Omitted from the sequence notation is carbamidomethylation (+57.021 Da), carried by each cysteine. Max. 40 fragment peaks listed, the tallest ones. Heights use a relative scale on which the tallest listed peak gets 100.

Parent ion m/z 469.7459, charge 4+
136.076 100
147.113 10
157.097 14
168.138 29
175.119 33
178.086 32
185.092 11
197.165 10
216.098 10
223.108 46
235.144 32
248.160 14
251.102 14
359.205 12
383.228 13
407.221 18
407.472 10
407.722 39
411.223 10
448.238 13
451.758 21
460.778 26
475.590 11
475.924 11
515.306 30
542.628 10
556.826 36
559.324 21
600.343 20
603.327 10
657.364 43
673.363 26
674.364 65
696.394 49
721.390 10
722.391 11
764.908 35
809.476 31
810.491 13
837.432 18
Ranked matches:
1. YSPSQNSPIHHIPSRR - high
Mods: none
Molecular formula: C81H126N28O24
Calculated mass: 1874.9500 Da
Precursor error: +2.4 ppm
Intensity explained: 49%
Bonds covered: 10 of 15
Precursor neutral mass: 1874.954 Da
Order taken from the database: Y1-S2, P8-I9, H11-I12, P13-R15
Identified fragments:
136.076 100 imm Y
147.113 10 none
157.097 14 internal SP-CO
168.138 29 none
175.119 33 y1
178.086 32 none
185.092 11 internal SP
197.165 10 none
216.098 10 internal SQ
223.108 46 a2
235.144 32 none
248.160 14 none
251.102 14 b2
359.205 12 none
383.228 13 y6(2+)
407.221 18 y14(4+)
407.472 10 y14(4+)+i
407.722 39 none
411.223 10 none
448.238 13 none
451.758 21 y7(2+)
460.778 26 none
475.590 11 none
475.924 11 none
515.306 30 y4
542.628 10 y14(3+)
556.826 36 y9(2+)
559.324 21 none
600.343 20 y10(2+)
603.327 10 none
657.364 43 y11(2+)
673.363 26 none
674.364 65 none
696.394 49 none
721.390 10 y12(2+)
722.391 11 none
764.908 35 y13(2+)
809.476 31 none
810.491 13 none
837.432 18 none

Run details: Sampled organism(s): Homo sapiens. Conditions of this sample: strain: COLO320. The peptides result from digestion with trypsin. For these spectra the fragmentation method was HCD.